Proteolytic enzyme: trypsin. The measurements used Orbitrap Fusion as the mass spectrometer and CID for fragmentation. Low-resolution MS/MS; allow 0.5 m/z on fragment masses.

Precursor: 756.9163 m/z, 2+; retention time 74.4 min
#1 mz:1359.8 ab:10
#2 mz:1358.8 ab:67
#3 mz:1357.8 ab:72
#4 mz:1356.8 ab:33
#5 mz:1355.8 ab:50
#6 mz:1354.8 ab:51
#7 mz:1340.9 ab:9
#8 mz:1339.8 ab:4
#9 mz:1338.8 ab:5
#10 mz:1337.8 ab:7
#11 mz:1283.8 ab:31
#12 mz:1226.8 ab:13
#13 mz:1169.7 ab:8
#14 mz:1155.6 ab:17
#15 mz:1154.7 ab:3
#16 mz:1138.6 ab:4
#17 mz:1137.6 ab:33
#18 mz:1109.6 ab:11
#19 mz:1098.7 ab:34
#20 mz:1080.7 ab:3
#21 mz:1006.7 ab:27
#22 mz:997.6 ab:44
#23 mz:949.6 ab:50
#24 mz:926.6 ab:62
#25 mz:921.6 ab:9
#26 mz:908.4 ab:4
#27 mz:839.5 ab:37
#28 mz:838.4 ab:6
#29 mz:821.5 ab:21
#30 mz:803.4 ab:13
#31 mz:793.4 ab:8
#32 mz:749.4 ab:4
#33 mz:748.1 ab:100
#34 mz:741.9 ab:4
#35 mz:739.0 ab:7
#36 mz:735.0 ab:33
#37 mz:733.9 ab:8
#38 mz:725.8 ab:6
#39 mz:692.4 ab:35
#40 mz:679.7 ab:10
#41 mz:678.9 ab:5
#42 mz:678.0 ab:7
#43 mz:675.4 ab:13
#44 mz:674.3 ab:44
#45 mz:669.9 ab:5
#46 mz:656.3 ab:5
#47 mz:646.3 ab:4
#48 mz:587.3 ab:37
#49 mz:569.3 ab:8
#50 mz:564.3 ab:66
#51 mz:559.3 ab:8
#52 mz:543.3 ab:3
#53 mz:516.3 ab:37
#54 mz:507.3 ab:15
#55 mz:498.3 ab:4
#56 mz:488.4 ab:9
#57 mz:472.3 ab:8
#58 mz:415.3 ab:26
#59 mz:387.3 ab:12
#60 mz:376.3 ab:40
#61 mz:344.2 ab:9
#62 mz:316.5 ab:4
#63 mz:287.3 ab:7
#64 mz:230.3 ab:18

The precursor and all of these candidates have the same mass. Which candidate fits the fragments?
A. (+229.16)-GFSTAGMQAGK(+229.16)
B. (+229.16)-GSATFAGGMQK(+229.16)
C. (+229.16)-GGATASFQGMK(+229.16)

Best fit: C
Matched b and y ions by option: 5 for A, 7 for B and 20 for C.

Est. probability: 99%
Peak identities:
b(1) 287.3
b(2) 344.2
y(1) 376.3
a(3) 387.3
b(3) 415.3
a(4) 488.4
b(4)-H2O 498.3
y(2) 507.3
b(4) 516.3
a(5) 559.3
y(3) 564.3
b(5)-H2O 569.3
b(5) 587.3
b(6)-H2O 656.3
b(6) 674.3
y(4) 692.4
parent-H2O++ 748.1
a(7) 793.4
b(7)-H2O 803.4
b(7) 821.5
y(5) 839.5
y(6)-H2O 908.4
y(6) 926.6
b(8) 949.6
y(7) 997.6
b(9) 1006.7
y(8)-H2O 1080.7
y(8) 1098.7
a(10) 1109.6
b(10) 1137.6
b(10) iso1 1138.6
y(9) 1169.7
y(10) 1226.8